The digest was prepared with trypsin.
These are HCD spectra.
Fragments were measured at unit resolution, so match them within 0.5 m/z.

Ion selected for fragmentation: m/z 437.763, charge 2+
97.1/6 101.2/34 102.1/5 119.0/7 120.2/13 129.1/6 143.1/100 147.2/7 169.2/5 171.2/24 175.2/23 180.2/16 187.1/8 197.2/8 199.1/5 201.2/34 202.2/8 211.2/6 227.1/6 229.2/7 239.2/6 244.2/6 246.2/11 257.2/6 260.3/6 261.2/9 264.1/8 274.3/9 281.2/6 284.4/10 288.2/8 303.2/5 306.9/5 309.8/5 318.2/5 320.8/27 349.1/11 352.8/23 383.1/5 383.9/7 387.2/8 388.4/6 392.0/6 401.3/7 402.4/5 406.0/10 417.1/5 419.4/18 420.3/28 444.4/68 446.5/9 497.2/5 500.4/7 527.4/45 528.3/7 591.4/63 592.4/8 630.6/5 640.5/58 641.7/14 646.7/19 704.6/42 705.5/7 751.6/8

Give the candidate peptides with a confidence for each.
GILM[Oxidation]GLVR
Certainty: 0.99
Other possibilities: n/a

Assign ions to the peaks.
175.2 is y1; 274.3 is y2; 444.4 is y4; 591.4 is y5; 704.6 is y6; 352.8 is y6^2+; 171.2 is b2; 284.4 is b3; 143.1 is a2; 592.4 is y5 isotope; 705.5 is y6 isotope

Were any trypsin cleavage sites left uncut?
Zero missed sites.

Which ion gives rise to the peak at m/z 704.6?
Peak m/z 704.6 -> y6: the last 6 residues (LMGLVR), charge 1+.